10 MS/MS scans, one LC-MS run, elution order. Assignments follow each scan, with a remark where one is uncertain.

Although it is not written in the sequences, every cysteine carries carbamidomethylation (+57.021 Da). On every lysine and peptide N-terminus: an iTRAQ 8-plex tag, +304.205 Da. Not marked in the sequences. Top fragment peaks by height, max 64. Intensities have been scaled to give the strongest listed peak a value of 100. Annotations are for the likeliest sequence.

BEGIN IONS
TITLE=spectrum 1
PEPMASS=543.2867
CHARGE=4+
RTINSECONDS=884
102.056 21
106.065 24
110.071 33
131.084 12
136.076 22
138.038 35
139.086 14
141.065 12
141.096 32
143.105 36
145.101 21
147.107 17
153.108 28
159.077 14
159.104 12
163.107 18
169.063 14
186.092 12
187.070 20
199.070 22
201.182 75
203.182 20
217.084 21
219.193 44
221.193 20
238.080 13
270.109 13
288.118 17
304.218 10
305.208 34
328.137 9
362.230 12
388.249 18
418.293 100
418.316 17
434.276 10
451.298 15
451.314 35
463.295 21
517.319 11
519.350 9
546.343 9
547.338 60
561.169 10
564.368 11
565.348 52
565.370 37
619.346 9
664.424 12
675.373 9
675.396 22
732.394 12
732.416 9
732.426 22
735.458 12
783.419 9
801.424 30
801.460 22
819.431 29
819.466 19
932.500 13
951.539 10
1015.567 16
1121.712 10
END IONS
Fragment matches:
451.314 y1 +K
565.370 y2 +N
664.424 y3 +V
735.458 y4 +A
951.539 y6 +SE
418.293 b1 +L
547.338 b2 +E
675.396 b3 +Q
732.416 b4 +G
819.466 b5 +S
1015.567 b7-H2O
519.350 a2
270.109 int TGE-H2O
288.118 int TGE
102.056 imm E
Suggested sequence: LEQGSLTGESEAVNK
Confidence: 99%
Competing matches: nothing close
Mods: only the fixed ones
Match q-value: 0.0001

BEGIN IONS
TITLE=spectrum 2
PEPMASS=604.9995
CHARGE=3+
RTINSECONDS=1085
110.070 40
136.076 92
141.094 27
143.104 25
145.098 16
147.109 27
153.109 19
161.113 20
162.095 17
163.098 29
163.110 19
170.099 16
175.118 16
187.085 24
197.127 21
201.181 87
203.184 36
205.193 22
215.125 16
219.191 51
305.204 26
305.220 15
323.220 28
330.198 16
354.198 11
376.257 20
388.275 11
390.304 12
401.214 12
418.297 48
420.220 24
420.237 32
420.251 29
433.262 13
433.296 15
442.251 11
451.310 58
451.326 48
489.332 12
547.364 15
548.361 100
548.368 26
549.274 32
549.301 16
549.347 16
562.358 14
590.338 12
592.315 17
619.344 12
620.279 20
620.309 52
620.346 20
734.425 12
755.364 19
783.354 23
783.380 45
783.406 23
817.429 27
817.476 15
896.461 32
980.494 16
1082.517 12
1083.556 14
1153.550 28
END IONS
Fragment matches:
451.310 y1 +K
548.368 y2 +P
420.237 b1 +D
549.274 b2 +E
620.309 b3 +A
783.380 b4 +Y
896.461 b5 +L
592.315 a3
136.076 imm Y
Suggested sequence: DEAYLNAAIPK
Confidence: 98%
Competing matches: nothing close
Mods: only the fixed ones
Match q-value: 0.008
Protein match: threonine--tRNA ligase (Ahy_B05g078269, A0A444Z6Q5)

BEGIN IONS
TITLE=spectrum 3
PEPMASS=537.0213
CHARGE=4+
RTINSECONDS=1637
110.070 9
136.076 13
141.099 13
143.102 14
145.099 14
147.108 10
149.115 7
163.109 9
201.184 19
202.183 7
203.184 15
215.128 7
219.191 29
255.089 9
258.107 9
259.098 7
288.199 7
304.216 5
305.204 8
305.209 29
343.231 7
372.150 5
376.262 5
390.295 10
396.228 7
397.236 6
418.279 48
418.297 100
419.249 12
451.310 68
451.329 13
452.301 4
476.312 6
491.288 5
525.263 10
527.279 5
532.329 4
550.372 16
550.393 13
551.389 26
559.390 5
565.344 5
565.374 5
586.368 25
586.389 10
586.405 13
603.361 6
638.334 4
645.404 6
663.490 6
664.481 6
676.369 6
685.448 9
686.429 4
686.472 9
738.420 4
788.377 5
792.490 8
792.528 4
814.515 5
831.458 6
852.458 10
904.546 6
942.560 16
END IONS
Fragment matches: nothing assigned
Suggested sequence: no peptide assigned

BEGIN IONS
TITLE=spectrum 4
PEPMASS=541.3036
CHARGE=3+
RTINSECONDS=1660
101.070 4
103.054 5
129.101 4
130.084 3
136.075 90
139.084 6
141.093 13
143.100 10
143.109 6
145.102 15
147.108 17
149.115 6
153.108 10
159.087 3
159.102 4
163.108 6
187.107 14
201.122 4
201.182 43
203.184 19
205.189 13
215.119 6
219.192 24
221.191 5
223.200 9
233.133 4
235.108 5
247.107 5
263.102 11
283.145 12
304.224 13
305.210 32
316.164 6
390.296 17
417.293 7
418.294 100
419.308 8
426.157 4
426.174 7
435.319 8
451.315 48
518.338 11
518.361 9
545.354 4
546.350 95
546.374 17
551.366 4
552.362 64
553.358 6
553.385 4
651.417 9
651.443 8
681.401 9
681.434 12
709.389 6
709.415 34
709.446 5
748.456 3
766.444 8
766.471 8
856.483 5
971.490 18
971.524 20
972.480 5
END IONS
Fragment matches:
451.315 y1 +K
552.362 y2 +T
418.294 b1 +L
546.350 b2 +Q
709.415 b3 +Y
856.483 b4 +F
390.296 a1
518.361 a2
201.122 int VT
235.108 int FD-CO
263.102 int FD
101.070 imm Q
136.075 imm Y
305.210 whole tag
Suggested sequence: LQYFDVTK
Confidence: 99%
Competing matches: nothing close
Mods: only the fixed ones
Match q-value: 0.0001

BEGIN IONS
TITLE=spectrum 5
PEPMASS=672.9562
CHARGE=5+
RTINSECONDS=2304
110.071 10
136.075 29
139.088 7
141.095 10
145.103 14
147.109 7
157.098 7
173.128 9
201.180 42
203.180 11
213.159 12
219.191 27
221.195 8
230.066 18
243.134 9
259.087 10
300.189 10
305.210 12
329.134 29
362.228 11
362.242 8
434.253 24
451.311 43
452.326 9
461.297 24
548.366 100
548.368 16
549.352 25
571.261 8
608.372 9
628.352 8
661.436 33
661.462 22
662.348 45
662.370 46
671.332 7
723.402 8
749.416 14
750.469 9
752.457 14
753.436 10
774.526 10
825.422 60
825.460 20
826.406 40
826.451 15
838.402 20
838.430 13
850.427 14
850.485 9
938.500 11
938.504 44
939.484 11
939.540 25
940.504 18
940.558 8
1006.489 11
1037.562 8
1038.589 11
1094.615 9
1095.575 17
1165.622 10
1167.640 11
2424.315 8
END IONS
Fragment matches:
451.311 y1 +K
2424.315 y17
362.228 b1 +G
461.297 b2 +V
608.372 b3 +F
723.402 b4 +D
838.430 b5 +D
110.071 imm H
305.210 whole tag
Suggested sequence: GVFDDVSLVLVGDHGMVGTCDKK
Confidence: 90%
Competing matches: nothing close
Mods: only the fixed ones
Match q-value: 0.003

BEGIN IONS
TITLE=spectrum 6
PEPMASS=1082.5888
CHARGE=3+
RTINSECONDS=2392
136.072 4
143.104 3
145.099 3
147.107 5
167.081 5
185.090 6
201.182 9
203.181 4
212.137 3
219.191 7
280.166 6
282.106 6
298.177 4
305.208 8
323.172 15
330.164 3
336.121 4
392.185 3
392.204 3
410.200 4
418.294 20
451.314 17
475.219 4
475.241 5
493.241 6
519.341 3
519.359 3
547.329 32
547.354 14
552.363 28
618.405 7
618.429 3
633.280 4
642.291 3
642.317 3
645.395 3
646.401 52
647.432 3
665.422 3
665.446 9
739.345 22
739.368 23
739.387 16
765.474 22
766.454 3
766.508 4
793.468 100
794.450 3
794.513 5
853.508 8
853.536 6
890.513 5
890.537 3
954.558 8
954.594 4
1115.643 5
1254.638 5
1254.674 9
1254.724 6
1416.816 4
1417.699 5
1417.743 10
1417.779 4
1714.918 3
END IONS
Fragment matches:
451.314 y1 +K
552.363 y2 +T
665.446 y3 +I
766.508 y4 +T
853.536 y5 +S
954.594 y6 +T
1254.674 y9 +GDQ
1417.743 y10 +Y
1714.918 y13 +PSI
418.294 b1 +L
547.329 b2 +E
646.401 b3 +V
793.468 b4 +F
890.537 b5 +P
1115.643 b7 +PQ
1416.816 b10 +STL
647.432 y3-H2O
519.341 a2
618.405 a3
765.474 a4
167.081 int PS-H2O
185.090 int PS
280.166 int PSI-H2O
298.177 int PSI
323.172 int PPQ
330.164 int TLD
410.200 int PPQS
Suggested sequence: LEVFPPQSTLDPSIYGDQTSTITK
Confidence: 99%
Competing matches: nothing close
Mods: only the fixed ones
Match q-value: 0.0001

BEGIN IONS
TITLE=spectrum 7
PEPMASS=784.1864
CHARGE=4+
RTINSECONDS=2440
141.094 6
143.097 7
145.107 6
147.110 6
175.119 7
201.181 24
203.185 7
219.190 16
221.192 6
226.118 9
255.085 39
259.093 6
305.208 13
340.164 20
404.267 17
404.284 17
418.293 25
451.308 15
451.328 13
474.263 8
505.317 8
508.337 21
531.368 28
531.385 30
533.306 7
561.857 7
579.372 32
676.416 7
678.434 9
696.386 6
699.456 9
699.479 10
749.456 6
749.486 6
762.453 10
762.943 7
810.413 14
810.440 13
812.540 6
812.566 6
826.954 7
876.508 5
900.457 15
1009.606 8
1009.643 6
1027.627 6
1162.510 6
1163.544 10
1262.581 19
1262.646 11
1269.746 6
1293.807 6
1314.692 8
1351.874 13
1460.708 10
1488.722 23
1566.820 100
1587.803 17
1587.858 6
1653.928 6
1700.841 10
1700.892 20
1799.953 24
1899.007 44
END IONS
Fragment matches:
508.337 y2 +GK
579.372 y3 +A
678.434 y4 +V
749.486 y5 +A
404.284 b1 +V
1488.722 b10
1587.803 b11 +V
1700.892 b12 +L
1799.953 b13 +V
1899.007 b14 +V
Suggested sequence: VFDEELQEGHVLVVPQNFAVAGK
Confidence: 90%
Competing matches: nothing close
Mods: only the fixed ones
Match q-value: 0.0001

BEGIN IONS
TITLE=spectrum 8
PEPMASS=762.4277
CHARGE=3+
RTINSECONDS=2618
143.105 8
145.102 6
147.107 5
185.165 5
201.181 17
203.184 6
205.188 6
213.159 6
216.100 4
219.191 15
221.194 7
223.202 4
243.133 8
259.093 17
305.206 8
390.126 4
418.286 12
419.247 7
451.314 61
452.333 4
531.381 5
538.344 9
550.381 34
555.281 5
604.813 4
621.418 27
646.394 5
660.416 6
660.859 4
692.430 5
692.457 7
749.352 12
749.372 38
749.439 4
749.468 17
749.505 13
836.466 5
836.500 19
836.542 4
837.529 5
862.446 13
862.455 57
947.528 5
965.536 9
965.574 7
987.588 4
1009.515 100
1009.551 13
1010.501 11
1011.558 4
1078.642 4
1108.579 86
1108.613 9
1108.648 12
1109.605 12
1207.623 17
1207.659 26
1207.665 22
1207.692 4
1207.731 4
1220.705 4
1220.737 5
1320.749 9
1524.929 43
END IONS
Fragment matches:
451.314 y1 +K
550.381 y2 +V
621.418 y3 +A
692.457 y4 +A
749.468 y5 +G
836.500 y6 +S
965.574 y7 +E
1078.642 y8 +L
419.247 b1 +N
749.372 b4 +TND
862.455 b5 +I
1009.515 b6 +F
1108.579 b7 +V
1207.665 b8 +V
1320.749 b9 +L
947.528 y7-H2O
185.165 int VL-CO
213.159 int VL
243.133 int LE
Suggested sequence: NTNDIFVVLESGAAVK
Confidence: 99%
Competing matches: nothing close
Mods: only the fixed ones
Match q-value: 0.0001

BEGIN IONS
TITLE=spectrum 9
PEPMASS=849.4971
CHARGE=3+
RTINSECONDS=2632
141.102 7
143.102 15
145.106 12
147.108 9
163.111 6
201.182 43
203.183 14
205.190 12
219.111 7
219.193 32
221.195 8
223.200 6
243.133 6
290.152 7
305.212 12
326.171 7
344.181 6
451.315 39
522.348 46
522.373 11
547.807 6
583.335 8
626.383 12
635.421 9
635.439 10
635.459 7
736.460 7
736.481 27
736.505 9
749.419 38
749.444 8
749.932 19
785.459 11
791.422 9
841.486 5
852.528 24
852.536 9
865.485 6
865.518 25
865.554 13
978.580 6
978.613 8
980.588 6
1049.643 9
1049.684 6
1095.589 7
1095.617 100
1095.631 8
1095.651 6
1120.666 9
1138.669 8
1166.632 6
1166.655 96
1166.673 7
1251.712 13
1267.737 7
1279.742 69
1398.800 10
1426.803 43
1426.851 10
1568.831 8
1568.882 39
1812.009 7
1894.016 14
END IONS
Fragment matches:
451.315 y1 +K
522.348 y2 +A
635.439 y3 +I
736.481 y4 +T
865.518 y5 +E
978.613 y6 +I
1049.643 y7 +A
1120.666 y8 +A
1267.737 y9 +F
852.536 b2 +KD
980.588 b3 +Q
1095.631 b4 +D
1166.655 b5 +A
1279.742 b6 +I
1426.803 b7 +F
749.419 b8(2+) +A
1568.882 b9 +A
841.486 b10(2+) +I
1894.016 b12-H2O
219.111 int FA
243.133 int IE
326.171 int IET-H2O
344.181 int IET
305.212 whole tag
Suggested sequence: KDQDAIFAAIETIAK
Confidence: 99%
Competing matches: nothing close
Mods: only the fixed ones
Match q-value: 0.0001

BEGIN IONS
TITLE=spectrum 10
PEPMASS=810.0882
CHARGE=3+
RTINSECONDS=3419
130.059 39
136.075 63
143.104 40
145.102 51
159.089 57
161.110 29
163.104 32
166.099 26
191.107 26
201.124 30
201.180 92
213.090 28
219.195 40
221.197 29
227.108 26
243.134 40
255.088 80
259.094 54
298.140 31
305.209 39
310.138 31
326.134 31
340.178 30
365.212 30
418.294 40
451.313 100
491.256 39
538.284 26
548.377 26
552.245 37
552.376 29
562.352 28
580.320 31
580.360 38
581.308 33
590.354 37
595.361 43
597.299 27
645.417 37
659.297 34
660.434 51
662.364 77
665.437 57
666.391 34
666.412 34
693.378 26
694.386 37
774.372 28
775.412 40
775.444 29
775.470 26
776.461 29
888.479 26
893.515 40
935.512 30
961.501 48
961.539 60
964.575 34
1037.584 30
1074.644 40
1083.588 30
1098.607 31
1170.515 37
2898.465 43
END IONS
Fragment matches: nothing assigned
Suggested sequence: no reliable match

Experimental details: The sample material stems from Arachis hypogaea. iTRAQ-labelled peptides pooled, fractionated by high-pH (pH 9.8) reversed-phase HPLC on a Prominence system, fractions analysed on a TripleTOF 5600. The sample: run type: fraction series; material: shell; extract: high-pH reversed-phase peptide fraction; itraq channels: mixed treatment conditions. Protein cleavage by trypsin. Which instrument? TripleTOF 5600.